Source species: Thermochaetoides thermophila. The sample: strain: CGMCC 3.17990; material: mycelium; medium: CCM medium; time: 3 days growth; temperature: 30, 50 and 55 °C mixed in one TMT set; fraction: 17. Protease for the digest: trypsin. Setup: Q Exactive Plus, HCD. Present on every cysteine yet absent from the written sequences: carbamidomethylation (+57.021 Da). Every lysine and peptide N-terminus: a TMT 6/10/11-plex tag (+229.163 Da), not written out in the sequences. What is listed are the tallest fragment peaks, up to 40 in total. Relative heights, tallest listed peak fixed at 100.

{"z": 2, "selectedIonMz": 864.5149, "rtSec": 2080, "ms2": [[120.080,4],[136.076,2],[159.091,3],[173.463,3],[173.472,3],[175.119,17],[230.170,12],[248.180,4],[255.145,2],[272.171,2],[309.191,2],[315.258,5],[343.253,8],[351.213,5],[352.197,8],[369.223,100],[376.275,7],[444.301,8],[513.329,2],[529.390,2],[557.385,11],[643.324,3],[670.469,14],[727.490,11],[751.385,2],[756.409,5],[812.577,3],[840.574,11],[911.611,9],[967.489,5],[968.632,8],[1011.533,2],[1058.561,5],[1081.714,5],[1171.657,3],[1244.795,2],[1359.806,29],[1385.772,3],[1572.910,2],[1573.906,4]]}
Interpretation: LTLLGLAGIYDPPR
ID confidence: high
Also possible: none
Theoretical neutral mass: 1727.0184 Da
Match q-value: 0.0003
Protein: P-type Na(+) transporter (CTHT_0030720, G0S451)
Species: Chaetomium thermophilum
Observed mass: 1727.015 Da
Residues the ladder does not order: Y10-D11
Annotated peaks:
136.076 → Y immonium
175.119 → y(1)
230.170 → intact tag
255.145 → y(2)-17
272.171 → y(2)
315.258 → a(1)
343.253 → b(1)
351.213 → y(3)-18
352.197 → y(3)-17
369.223 → y(3)
444.301 → b(2)
529.390 → a(3)
557.385 → b(3)
670.469 → b(4)
727.490 → b(5)
812.577 → a(6)
840.574 → b(6)
911.611 → b(7)
968.632 → b(8)
1058.561 → y(10)
1081.714 → b(9)
1359.806 → b(11)
1385.772 → y(13)